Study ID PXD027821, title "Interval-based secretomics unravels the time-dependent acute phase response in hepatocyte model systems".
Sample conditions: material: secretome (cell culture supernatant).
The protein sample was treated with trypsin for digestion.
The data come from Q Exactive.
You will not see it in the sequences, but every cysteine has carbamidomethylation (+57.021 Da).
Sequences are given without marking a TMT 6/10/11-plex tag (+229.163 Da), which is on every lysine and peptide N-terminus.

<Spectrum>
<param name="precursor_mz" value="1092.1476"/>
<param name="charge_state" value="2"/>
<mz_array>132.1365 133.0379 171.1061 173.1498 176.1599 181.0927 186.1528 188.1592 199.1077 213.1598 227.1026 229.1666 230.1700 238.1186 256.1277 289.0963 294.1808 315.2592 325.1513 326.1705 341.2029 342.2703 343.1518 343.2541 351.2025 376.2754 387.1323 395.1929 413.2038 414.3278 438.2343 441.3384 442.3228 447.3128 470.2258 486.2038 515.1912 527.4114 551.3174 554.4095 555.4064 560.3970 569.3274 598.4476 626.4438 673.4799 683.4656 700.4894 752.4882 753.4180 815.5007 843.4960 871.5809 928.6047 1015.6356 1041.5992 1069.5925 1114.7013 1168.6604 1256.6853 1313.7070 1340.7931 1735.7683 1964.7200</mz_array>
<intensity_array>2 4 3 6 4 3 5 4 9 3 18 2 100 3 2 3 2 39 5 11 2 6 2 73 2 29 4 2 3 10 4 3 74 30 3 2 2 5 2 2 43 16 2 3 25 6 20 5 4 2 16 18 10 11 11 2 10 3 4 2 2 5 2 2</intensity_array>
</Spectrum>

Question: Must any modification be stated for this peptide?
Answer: No modification to report.

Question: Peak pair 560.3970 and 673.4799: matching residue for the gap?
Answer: The peaks are 113.0829 apart, matching leucine or isoleucine (L/I) with residue mass 113.0841.

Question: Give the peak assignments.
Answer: 376.28 -> y1 +K, 447.31 -> y2 +A, 560.40 -> y3 +L, 673.48 -> y4 +L, 871.58 -> y6 +PT, 928.60 -> y7 +G, 1015.64 -> y8 +S, 1114.70 -> y9 +V, 1340.79 -> y11 +PE, 343.25 -> b1 +I, 442.32 -> b2 +V, 555.41 -> b3 +L, 626.44 -> b4 +A, 683.47 -> b5 +G, 843.50 -> b6 +C, 1069.59 -> b8 +PE, 1168.66 -> b9 +V, 315.26 -> a1, 414.33 -> a2, 527.41 -> a3, 598.45 -> a4, 815.50 -> a6, 1041.60 -> a8, 199.11 -> int(PT), 213.16 -> int(VL), 227.10 -> int(PE), 238.12 -> int(GPT-H2O), 256.13 -> int(GPT), 289.10 -> int(AGC), 326.17 -> int(PEV), 387.13 -> int(CPE), 413.20 -> int(PEVS), 470.23 -> int(PEVSG), 486.20 -> int(CPEV), 230.17 -> intact tag

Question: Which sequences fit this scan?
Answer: IVLAGCPEVSGPTLLAK - very strong, 99%

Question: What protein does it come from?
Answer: Trans-3-hydroxy-L-proline dehydratase (L3HYPDH, Q96EM0), residues 34 to 50.